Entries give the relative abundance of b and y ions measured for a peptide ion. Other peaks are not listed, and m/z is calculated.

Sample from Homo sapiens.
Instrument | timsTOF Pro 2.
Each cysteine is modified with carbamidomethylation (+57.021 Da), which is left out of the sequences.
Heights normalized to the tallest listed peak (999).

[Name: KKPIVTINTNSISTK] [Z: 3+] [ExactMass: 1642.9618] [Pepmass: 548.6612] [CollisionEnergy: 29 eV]
257.197,645 <b2>
334.229,699 <b6^2>
335.193,424 <y3>
390.771,891 <b7^2>
432.725,482 <y8^2>
447.792,402 <b8^2>
448.277,456 <y4>
467.334,405 <b4>
535.309,859 <y5>
555.338,651 <b10^2>
566.402,520 <b5>
649.352,527 <y6>
655.396,610 <b12^2>
667.450,699 <b6>
749.435,300 <b14^2>
750.399,757 <y7>
758.441,402 <y14^2>
780.534,856 <b7>
864.442,999 <y8>
894.577,290 <b8>
977.526,348 <y9>
1078.574,332 <y10>

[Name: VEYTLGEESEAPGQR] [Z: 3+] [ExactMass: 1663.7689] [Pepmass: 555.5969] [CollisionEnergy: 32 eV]
229.118,579 <b2>
229.130,292 <y4^2>
360.199,710 <y3>
392.182,584 <b3>
457.252,999 <y4>
493.229,360 <b4>
528.289,903 <y5>
606.313,259 <b5>
657.331,336 <y6>
663.335,229 <b6>
744.363,497 <y7>
792.377,254 <b7>
873.406,314 <y8>
921.420,279 <b8>
1008.452,175 <b9>
1059.470,295 <y10>

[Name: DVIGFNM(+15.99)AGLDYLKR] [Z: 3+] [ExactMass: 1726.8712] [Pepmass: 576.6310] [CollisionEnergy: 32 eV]
598.808,999 <y10^2>
694.388,893 <y5>
700.853,680 <y12^2>
757.395,812 <y13^2>
864.494,562 <y7>
935.531,774 <y8>

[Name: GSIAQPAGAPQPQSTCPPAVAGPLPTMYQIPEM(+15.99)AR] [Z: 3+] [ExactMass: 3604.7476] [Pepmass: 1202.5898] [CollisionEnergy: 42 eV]
258.145,575 <b3>
457.241,999 <b5>
522.234,356 <y4>
619.287,842 <y5>
676.820,816 <y11^2>
682.352,340 <b8>
732.371,575 <y6>
753.389,696 <b9>
781.889,601 <y13^2>
810.400,868 <y14^2>
845.918,821 <y15^2>
860.429,570 <y7>
895.452,450 <y16^2>
978.500,523 <b11>
979.497,445 <y18^2>
1154.533,146 <y9>
1203.612,125 <b13>
1352.634,241 <y11>
1562.771,601 <y13>

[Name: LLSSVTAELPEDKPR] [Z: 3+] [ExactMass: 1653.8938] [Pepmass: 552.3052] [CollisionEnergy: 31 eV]
272.172,632 <y2>
314.207,354 <b3>
322.672,357 <y5^2>
371.198,517 <y6^2>
400.267,275 <y3>
427.740,354 <y7^2>
492.261,388 <y8^2>
515.294,294 <y4>
527.780,661 <y9^2>
578.304,383 <y10^2>
627.838,454 <y11^2>
644.336,464 <y5>
714.870,509 <y13^2>
740.898,176 <b14^2>
741.389,999 <y6>
771.412,399 <y14^2>
801.435,278 <b8>
854.473,404 <y7>
983.516,422 <y8>
1054.553,289 <y9>
1155.600,165 <y10>